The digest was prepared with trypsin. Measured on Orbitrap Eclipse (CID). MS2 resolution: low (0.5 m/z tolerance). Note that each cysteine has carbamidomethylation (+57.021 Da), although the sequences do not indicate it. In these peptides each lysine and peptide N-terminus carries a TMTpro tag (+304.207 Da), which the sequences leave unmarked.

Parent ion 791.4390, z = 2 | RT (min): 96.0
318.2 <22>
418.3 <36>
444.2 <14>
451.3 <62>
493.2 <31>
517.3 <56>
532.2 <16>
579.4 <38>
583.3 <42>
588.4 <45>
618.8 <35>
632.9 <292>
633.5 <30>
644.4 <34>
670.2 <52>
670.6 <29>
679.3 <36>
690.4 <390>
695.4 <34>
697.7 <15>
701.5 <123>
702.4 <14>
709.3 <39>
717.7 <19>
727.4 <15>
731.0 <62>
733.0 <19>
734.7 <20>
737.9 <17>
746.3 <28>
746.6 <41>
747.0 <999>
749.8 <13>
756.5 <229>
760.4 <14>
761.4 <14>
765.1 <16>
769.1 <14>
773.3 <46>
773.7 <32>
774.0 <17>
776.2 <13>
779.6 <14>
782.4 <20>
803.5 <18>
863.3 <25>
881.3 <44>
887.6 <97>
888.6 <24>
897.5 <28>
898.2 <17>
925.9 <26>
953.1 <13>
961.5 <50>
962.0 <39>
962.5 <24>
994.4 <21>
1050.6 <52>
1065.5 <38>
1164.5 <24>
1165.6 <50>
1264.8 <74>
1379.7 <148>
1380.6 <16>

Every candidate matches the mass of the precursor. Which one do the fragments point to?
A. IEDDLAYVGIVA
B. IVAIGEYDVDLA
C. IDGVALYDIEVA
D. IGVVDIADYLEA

The answer is B, IVAIGEYDVDLA.

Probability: 0.99
Fragment matches: 318.2 y3, 532.2 y5, 695.4 y6, 881.3 y8, 994.4 y9, 1065.5 y10, 1164.5 y11, 418.3 b1, 517.3 b2, 588.4 b3, 701.5 b4, 887.6 b6, 1050.6 b7, 1165.6 b8, 1264.8 b9, 1379.7 b10, 863.3 y8-H2O, 782.4 precursor-H2O 2+, 702.4 b4 isotope, 888.6 b6 isotope, 1380.6 b10 isotope